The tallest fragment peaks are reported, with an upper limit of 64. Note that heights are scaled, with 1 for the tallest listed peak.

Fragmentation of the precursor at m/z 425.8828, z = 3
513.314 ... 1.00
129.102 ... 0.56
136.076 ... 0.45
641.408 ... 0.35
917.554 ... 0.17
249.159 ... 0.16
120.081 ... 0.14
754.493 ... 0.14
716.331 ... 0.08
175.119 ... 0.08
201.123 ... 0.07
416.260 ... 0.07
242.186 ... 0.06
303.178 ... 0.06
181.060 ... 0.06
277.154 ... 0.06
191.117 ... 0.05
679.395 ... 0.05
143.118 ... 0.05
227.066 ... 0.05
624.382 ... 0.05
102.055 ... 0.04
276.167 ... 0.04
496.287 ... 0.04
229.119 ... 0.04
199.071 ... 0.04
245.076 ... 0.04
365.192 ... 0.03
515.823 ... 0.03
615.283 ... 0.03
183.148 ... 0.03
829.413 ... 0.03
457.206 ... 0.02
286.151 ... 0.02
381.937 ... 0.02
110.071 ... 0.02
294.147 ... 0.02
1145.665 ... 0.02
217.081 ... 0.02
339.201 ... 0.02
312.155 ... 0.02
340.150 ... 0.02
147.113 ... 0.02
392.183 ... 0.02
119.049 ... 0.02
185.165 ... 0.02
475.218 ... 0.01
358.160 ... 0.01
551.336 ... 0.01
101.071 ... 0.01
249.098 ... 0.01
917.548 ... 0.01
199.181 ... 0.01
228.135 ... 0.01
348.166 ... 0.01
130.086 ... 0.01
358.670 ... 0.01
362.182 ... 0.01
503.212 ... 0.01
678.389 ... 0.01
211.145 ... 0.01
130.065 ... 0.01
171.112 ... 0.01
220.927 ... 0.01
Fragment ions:
175.12 y1 +R
276.17 y2 +T
615.28 y5 +SHD
716.33 y6 +T
358.67 y6^2+
829.41 y7 +I
191.12 a2
110.07 Imm-H
120.08 Imm-F
Suggested sequence: AFDLITSHDTR
Probability: 0.45
Other candidates: AFDIITSHDTR, probability 0.45
The sequence fits with Ile and with Leu.

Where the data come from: Digestion enzyme: trypsin. Where isotope peaks gave a fragment's charge, it was converted to its singly charged m/z.